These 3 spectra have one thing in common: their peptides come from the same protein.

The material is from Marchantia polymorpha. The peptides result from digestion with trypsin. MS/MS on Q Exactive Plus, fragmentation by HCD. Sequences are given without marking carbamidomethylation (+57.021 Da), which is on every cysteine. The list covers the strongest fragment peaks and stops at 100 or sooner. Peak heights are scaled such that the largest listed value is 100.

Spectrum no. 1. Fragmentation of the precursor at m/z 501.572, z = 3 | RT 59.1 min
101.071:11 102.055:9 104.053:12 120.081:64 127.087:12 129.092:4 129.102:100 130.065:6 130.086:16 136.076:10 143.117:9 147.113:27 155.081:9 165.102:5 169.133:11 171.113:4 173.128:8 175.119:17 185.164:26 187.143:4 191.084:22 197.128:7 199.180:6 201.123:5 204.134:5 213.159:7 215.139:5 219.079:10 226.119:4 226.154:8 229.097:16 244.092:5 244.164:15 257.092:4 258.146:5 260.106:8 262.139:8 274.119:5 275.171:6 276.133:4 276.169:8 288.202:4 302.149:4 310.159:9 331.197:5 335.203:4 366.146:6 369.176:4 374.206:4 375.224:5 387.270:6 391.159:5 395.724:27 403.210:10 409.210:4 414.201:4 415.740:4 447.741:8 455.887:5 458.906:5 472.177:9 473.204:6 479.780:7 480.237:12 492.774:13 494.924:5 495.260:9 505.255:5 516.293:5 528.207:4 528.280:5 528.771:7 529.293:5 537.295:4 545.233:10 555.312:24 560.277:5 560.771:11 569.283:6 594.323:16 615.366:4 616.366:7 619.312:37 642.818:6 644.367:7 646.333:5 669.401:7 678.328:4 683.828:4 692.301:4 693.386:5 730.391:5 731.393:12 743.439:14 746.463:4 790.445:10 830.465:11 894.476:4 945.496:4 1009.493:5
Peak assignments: 147.113 y1 +K, 262.139 y2 +D, 375.224 y3 +I, 619.312 y5 +PM(+15.99), 310.159 y5^2, 374.206 y6^2 +K, 894.476 y7 +F, 447.741 y7^2, 1009.493 y8 +D, 505.255 y8^2, 569.283 y9^2 +Q, 642.818 y10^2 +F, 678.328 y11^2 +A, 219.079 b2 +M(+15.99)A, 366.146 b3 +F, 129.102 y1-H2O, 130.086 y1-NH3, 555.312 y5-CH4SO, 415.740 y7-CH4SO^2, 945.496 y8-CH4SO, 560.277 y9-H2O^2, 560.771 y9-NH3^2, 646.333 y11-CH4SO^2, 155.081 b2-CH4SO, 302.149 b3-CH4SO, 545.233 b5-CH4SO, 692.301 b6-CH4SO, 191.084 a2, 480.237 prec-CH4SO^3, 391.159 internal FQD, 473.204 internal PM(+15.99)ID, 101.071 Q immonium, 104.053 M immonium, 120.081 F immonium
Best candidate: M(+15.99)AFQDFKPM(+15.99)IDK (99%)

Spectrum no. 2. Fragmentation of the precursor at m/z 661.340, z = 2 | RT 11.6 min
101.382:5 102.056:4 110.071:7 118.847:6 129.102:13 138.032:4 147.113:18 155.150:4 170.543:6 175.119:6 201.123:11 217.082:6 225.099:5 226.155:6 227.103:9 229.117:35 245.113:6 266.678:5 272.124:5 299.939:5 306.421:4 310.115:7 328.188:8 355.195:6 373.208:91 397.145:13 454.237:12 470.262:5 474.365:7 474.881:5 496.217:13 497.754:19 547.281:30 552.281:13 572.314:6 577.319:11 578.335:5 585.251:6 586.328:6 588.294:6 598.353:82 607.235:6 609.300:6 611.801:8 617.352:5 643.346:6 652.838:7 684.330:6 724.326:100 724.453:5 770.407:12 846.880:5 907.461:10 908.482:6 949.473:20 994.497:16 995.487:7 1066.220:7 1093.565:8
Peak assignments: 147.113 y1 +K, 373.208 y3 +PE, 598.353 y5 +PK, 770.407 y7 +GD, 907.461 y8 +H, 454.237 y8^2, 994.497 y9 +S, 497.754 y9^2, 1093.565 y10 +V, 547.281 y10^2, 611.801 y11^2 +E, 229.117 b2 +VE, 328.188 b3 +V, 552.281 b5 +SH, 609.300 b6 +G, 724.326 b7 +D, 949.473 b9 +PK, 588.294 b11^2 +PE, 129.102 y1-H2O, 355.195 y3-H2O, 201.123 a2, 652.838 prec-NH3^2, 225.099 internal SH, 226.155 internal PK, 227.103 internal PE, 310.115 internal HGD, 397.145 internal SHGD, 102.056 E immonium, 110.071 H immonium
Best candidate: VEVSHGDPKPEK (99%)

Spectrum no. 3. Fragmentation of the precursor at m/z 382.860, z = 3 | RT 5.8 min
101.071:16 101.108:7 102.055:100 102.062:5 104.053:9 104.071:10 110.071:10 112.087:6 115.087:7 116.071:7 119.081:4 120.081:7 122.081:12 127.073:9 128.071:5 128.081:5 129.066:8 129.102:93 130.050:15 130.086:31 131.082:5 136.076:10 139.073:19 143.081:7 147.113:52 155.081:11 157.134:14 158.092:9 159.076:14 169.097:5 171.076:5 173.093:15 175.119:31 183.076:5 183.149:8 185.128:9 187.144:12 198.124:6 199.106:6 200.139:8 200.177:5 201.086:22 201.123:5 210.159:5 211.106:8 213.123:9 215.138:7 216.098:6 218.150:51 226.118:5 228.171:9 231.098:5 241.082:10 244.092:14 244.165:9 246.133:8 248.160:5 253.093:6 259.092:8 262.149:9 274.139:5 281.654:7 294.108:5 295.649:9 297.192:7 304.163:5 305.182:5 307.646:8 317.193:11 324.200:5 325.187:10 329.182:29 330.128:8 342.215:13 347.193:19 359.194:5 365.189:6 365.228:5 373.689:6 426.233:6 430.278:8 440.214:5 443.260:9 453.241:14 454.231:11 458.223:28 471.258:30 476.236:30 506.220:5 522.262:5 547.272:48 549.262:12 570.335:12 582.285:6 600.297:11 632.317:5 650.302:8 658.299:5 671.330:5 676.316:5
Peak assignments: 147.113 y1 +K, 218.150 y2 +A, 347.193 y3 +E, 476.236 y4 +E, 547.272 y5 +A, 274.139 y5^2, 676.316 y6 +E, 228.171 b2 +KV, 342.215 b3 +N, 471.258 b4 +E, 600.297 b5 +E, 671.330 b6 +A, 129.102 y1-H2O, 130.086 y1-NH3, 200.139 y2-H2O, 201.123 y2-NH3, 329.182 y3-H2O, 458.223 y4-H2O, 658.299 y6-H2O, 210.159 b2-H2O, 324.200 b3-H2O, 325.187 b3-NH3, 453.241 b4-H2O, 454.231 b4-NH3, 582.285 b5-H2O, 101.108 a1, 200.177 a2, 443.260 a4, 330.128 internal EEA, 102.055 E immonium
Best candidate: KVNEEAEEAK (99%)

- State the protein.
  Uncharacterized protein (AXG93_1027s1030, A0A176W3B3).

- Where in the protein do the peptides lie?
  VEVSHGDPKPEK (3-14), MAFQDFKPMIDK (60-71), KVNEEAEEAK (119-128).

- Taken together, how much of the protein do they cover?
  34 of 236 residues, which is 14%.